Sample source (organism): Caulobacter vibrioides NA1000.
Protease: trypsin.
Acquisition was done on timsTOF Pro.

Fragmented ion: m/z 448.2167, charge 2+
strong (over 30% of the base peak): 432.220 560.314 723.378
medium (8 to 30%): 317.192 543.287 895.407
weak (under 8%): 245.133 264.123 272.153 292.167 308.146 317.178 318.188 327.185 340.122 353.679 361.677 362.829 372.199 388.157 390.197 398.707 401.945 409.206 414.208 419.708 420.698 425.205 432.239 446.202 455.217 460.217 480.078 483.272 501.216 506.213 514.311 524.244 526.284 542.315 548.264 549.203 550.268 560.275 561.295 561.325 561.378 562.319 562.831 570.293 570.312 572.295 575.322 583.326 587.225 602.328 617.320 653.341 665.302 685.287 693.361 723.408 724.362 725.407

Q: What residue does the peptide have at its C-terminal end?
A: Arginine [R].

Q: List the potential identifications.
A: GDYKDAAR 99%

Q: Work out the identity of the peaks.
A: {"292.167": "YK internal", "317.192": "y3", "353.679": "y6-NH3++", "414.208": "y4-H2O", "419.708": "y7++", "432.220": "y4", "446.202": "b4-H2O", "543.287": "y5-NH3", "560.314": "y5", "723.378": "y6"}

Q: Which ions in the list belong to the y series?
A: y3, y4, y5, y6 and y7.